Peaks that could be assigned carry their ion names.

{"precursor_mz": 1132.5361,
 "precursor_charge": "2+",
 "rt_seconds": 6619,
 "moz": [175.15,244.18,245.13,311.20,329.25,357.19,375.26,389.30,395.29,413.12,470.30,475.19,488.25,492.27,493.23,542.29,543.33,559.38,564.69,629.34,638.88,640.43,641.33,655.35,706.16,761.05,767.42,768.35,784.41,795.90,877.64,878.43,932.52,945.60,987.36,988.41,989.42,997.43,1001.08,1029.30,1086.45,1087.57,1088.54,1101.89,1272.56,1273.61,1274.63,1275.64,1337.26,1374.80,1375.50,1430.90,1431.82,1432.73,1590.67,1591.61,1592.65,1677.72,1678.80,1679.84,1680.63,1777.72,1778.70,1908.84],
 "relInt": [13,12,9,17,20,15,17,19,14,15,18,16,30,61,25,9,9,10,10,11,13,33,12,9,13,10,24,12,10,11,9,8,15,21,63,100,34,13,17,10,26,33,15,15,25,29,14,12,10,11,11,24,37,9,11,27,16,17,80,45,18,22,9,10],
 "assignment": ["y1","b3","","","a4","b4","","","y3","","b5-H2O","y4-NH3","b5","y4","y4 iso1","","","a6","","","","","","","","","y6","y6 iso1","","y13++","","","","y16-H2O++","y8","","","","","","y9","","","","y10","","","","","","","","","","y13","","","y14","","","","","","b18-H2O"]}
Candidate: VGSIMVSC(cam)GTWVGYQFPGYR
Certainty: almost certain, 99%
Other contenders: nothing close
PTMs: carbamidomethylation on C8
Chemical formula: C103H150N26O28S2
Calculated monoisotopic mass: 2263.0554 Da
Mass error: +1.0 ppm
Matched intensity: 35%
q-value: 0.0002
Protein match: Beta-crystallin B1 (crybb1l1, E7F8M1)
Species: Danio rerio
Measured neutral mass: 2263.058 Da
Order not shown by the fragments: V1-S3, C8-T10, G13-Y14, Q15-F16, G18-Y19

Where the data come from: The sample derives from Danio rerio. Sample details: material: extracellular vesicles. The peptides come from proteins digested with trypsin. Precursors were fragmented using HCD; instrument: LTQ Orbitrap. Low-resolution MS/MS; allow 0.5 m/z on fragment masses.